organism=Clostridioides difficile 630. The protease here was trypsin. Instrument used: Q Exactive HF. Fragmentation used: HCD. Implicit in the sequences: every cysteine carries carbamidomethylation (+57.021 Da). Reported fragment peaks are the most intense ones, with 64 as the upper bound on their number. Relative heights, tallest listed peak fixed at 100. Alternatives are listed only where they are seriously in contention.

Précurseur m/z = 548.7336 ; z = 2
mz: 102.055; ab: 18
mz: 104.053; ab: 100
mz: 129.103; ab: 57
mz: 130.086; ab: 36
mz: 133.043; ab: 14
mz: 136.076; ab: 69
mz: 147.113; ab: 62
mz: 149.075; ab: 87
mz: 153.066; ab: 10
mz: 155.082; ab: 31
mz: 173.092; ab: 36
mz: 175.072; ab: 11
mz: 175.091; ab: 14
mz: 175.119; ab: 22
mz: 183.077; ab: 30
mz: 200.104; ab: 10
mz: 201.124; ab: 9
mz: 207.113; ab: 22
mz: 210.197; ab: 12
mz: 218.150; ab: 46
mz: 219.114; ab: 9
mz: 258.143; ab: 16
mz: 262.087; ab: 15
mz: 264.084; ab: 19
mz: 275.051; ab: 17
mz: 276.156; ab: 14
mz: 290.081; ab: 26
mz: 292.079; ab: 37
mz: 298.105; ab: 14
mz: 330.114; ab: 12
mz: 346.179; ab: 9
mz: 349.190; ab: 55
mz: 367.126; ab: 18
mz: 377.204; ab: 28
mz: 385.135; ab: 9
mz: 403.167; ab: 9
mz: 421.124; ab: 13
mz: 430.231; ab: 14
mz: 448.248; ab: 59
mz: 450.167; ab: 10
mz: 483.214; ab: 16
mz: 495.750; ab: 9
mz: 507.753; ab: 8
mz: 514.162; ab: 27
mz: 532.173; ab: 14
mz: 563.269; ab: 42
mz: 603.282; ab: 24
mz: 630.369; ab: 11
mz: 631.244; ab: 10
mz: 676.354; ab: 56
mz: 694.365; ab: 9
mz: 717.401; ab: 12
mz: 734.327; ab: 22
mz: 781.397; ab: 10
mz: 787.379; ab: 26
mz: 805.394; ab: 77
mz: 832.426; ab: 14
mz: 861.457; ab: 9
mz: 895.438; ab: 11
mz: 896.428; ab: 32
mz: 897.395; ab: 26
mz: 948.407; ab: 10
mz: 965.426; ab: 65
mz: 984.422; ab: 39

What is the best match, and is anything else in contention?
  MCELDATEK - 99%

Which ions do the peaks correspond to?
{"102.055": "imm E", "104.053": "imm M", "129.103": "y1-H2O", "130.086": "y1-NH3", "133.043": "imm C(cam)", "147.113": "y1", "155.082": "internal-AT-H2O", "173.092": "internal-AT", "258.143": "y2-H2O", "262.087": "internal-CE-CO", "264.084": "a2", "276.156": "y2", "290.081": "internal-CE", "292.079": "b2", "377.204": "y3", "403.167": "internal-CEL", "421.124": "b3", "430.231": "y4-H2O", "483.214": "y8++", "563.269": "y5", "676.354": "y6", "787.379": "y7-H2O", "805.394": "y7", "948.407": "y8-NH3", "965.426": "y8"}

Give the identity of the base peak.
m/z 104.053 is assigned as imm M, that is, the immonium ion of methionine.